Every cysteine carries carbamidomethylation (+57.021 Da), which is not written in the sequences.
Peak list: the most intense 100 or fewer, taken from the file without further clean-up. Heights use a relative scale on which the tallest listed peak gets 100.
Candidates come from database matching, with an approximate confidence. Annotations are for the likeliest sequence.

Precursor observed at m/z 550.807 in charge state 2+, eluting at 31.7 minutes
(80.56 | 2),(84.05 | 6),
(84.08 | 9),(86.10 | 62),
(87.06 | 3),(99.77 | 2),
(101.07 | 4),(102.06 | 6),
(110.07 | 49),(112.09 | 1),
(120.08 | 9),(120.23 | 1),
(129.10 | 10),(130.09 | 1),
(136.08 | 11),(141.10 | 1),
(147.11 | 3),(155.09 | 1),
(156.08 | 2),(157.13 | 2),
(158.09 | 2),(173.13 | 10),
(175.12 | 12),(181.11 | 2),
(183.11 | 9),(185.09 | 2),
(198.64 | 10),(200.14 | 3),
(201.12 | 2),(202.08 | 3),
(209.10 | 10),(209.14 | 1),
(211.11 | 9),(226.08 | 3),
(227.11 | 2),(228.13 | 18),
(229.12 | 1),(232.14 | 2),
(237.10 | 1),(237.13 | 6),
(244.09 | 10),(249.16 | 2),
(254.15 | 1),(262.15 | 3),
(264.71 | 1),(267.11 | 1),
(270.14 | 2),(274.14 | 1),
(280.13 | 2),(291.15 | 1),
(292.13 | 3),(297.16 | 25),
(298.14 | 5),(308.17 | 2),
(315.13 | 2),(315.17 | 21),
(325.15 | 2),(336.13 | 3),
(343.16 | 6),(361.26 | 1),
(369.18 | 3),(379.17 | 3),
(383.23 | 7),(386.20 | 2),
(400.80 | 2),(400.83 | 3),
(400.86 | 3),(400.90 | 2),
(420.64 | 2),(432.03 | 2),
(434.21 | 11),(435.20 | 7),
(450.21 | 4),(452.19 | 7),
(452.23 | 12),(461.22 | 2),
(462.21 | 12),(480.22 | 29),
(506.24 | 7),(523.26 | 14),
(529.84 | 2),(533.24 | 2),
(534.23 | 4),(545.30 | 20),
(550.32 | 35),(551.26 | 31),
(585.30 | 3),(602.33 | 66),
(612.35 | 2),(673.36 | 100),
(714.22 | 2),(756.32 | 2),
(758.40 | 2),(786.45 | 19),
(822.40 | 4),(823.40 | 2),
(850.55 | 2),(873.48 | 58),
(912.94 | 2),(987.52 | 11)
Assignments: y1 +R (175.12); y2 +S (262.15); y5 +PSV (545.30); y6 +G (602.33); y7 +A (673.36); y8 +L (786.45); y9 +S (873.48); y10 +N (987.52); b2 +LN (228.13); b3 +S (315.17); y1-17 (158.09); y6-17 (585.30); b2-17 (211.11); b3-18 (297.16); b3-17 (298.14); a2 (200.14); SL-28 internal (173.13); SL-18 internal (183.11); PS internal (185.09); SL internal (201.12); NS internal (202.08); SVS internal (274.14); NSLA internal (386.20); imm L/I (86.10); imm N (87.06); imm R-17 (112.09)
Candidate sequences:
1. LNSLAGPSVSR [99%]
Modified residues: none
Formula: C46H81N15O16
Theoretical neutral mass: 1099.5986 Da
Intensity explained: 53%
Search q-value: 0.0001
Protein match: Serine/threonine protein phosphatase 2A regulatory subunit (G4LUX9)
Organism: Schistosoma mansoni

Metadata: Sampled organism(s): Schistosoma mansoni. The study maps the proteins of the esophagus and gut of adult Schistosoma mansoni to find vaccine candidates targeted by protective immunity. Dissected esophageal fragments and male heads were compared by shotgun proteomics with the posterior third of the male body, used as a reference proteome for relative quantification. The sample: material: esophageal fragment; time: adult, 45 days after mouse infection. The sample was digested using trypsin.